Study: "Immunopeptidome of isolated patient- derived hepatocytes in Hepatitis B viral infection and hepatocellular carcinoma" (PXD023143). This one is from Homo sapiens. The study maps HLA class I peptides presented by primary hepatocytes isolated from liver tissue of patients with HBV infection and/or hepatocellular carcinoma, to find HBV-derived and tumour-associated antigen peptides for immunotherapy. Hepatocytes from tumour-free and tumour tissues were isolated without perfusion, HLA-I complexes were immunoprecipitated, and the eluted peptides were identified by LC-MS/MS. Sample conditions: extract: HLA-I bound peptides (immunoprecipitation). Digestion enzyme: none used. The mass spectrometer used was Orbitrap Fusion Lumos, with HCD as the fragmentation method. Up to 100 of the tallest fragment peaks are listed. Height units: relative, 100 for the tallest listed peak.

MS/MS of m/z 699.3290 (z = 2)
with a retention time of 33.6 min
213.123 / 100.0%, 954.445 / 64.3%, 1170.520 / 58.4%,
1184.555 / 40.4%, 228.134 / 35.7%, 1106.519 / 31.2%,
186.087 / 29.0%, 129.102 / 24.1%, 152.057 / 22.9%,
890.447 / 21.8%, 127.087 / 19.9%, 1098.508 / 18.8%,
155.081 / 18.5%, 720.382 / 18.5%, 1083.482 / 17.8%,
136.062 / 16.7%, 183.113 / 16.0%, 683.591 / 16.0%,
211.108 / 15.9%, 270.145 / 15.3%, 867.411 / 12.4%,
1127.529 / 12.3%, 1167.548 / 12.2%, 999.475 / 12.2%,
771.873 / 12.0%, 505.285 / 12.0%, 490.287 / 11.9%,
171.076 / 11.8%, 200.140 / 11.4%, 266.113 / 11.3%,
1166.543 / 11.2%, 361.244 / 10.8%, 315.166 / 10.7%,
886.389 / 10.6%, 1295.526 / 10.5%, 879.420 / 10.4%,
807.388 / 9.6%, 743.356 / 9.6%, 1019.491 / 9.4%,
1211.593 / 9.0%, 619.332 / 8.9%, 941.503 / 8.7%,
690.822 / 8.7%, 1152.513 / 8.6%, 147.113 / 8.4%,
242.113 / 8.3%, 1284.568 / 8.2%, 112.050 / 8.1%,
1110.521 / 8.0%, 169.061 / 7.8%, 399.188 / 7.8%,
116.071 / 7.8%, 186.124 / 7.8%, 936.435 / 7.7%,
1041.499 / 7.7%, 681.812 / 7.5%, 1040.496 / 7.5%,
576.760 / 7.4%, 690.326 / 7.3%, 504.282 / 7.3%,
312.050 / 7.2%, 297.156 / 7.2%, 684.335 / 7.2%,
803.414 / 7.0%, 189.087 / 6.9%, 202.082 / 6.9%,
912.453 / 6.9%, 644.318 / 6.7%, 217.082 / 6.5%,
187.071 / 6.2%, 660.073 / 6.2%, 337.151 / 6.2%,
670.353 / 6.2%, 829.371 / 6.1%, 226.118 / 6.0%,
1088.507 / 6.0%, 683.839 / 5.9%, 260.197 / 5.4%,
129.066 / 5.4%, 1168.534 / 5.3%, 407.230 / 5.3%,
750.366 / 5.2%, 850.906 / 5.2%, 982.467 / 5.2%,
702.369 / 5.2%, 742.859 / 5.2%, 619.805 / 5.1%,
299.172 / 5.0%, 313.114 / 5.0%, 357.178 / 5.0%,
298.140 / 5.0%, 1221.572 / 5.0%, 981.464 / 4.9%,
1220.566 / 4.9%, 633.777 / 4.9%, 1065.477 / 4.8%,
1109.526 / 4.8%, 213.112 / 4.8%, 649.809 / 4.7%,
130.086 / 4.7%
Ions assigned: 147.113 [y1] | 260.197 [y2] | 361.244 [y3] | 490.287 [y4] | 619.332 [y5] | 720.382 [y6] | 867.411 [y7] | 954.445 [y8] | 1083.482 [y9] | 1170.520 [y10] | 1284.568 [y11] | 228.134 [b2] | 315.166 [b3] | 129.102 [y1-18] | 130.086 [y1-17] | 702.369 [y6-18] | 803.414 [y7-64] | 890.447 [y8-64] | 936.435 [y8-18] | 1019.491 [y9-64] | 1065.477 [y9-18] | 1106.519 [y10-64] | 1152.513 [y10-18] | 576.760 [y10-18^2] | 1220.566 [y11-64] | 633.777 [y11-18^2] | 211.108 [b2-17] | 297.156 [b3-18] | 298.140 [b3-17] | 200.140 [a2] | 690.326 [prec-18^2] | 690.822 [prec-18^2+i] | 1221.572 [y11-64+i]
Peptide matches:
  LNSESM[Oxidation]TEETLK (99%)
Mods: oxidation on M6
Formula: C56H96N14O25S
Monoisotopic mass: 1396.6392 Da
Mass error: +3.1 ppm
Explained intensity: 39%
Bond coverage: 11 of 11
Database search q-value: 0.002
Species: Homo sapiens
Precursor neutral mass: 1396.643 Da
Order taken from the database: none